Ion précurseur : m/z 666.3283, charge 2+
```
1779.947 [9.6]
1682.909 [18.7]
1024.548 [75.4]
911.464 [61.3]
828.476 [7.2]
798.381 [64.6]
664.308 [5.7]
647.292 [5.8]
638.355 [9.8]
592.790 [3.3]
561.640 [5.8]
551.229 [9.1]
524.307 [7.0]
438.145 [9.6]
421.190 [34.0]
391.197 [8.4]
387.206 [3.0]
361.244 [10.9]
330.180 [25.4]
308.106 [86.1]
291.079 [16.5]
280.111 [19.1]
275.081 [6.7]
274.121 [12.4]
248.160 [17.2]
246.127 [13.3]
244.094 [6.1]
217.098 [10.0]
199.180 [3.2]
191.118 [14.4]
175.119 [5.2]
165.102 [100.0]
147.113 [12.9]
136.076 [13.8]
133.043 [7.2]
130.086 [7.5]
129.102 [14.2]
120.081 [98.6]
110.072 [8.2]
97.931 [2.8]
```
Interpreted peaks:
mz,ion
120.08,immonium F
129.10,y1-H2O
130.09,y1-NH3
133.04,immonium C(cam)
136.08,immonium Y
147.11,y1
246.13,int. C[+57.0215]L-CO
248.16,y2
274.12,int. C[+57.0215]L
275.08,int. C[+57.0215]N
280.11,a2
308.11,b2
361.24,y3
387.21,int. C[+57.0215]LI
391.20,int. NYL
421.19,b3
438.15,int. C[+57.0215]NY
524.31,y4
551.23,int. IC[+57.0215]NY
592.79,y9^2+
638.36,y5
798.38,y6
911.46,y7
1024.55,y8
Candidate peptides:
#1 FC[+57.0215]LIC[+57.0215]NYLTK (0.99)
Modified residues: carbamidomethylation on C2 and carbamidomethylation on C5
Elemental formula: C60H94N14O16S2
Precursor error: +0.5 ppm
Share of listed intensity explained: 71%
Backbone bonds with an ion: 9 of 9
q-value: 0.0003
From protein: Activator 1 subunit 5 (NEMVEDRAFT_v1g166542, A7S523)
Measured neutral mass: 1330.642 Da

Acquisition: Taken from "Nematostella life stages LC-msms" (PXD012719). This one is from Nematostella vectensis. Proteolysis was carried out with trypsin. Acquisition was done on Q Exactive. These are deconvoluted peaks, so an ion of higher charge, the precursor included, can appear at its 1+ m/z.